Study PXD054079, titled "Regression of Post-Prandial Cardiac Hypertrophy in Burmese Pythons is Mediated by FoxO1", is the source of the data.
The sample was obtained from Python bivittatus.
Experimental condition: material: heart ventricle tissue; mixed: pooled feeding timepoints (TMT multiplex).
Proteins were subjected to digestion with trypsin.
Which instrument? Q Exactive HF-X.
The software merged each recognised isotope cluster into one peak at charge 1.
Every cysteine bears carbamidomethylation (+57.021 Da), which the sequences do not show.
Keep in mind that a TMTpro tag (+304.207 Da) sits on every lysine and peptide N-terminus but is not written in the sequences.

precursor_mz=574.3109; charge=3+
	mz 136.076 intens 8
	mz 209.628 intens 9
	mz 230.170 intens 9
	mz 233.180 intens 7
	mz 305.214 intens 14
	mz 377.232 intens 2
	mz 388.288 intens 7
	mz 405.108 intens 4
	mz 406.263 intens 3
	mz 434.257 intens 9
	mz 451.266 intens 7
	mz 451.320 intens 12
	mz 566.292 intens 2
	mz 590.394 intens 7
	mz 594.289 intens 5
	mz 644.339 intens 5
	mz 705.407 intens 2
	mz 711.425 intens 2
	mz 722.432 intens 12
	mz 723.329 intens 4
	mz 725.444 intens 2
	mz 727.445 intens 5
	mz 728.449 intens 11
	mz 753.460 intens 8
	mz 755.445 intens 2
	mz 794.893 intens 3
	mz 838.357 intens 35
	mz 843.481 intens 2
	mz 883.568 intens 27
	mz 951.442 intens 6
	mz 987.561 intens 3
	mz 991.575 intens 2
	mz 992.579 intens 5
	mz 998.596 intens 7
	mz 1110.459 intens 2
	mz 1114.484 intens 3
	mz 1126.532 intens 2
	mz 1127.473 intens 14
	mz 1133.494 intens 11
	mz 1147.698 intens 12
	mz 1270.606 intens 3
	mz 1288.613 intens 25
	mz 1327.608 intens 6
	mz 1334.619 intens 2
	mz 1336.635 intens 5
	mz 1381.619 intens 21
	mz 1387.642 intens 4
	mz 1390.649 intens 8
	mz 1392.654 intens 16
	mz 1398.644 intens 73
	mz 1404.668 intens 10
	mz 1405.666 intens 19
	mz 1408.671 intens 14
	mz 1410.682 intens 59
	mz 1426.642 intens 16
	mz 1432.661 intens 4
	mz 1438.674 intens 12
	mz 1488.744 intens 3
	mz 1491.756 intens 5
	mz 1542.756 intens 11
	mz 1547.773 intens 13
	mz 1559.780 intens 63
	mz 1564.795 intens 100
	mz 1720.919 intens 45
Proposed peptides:
1. ECEDIYRK | 99%
Precursor mass error: -0.1 ppm | Matched intensity: 24% | Backbone bonds with an ion: 6 of 7 | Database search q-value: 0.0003 | Protein match: Fibrinogen beta chain (FGB, A0A9F2RBZ6) | Species: Python bivittatus | Measured neutral mass: 1719.911 Da | Stretches of unproven order: Y6-R7
Assignments: Imm-Y (136.076), tag ion (305.214), y3-17(2+) (377.232), a1 (406.263), b1 (434.257), y1 (451.320), a2 (566.292), y2-17 (590.394), b2 (594.289), y7(2+) (644.339), b3 (723.329), y3-17 (753.460), b4 (838.357), y4 (883.568), b5 (951.442), y5 (998.596), b7 (1270.606), prec (1720.919)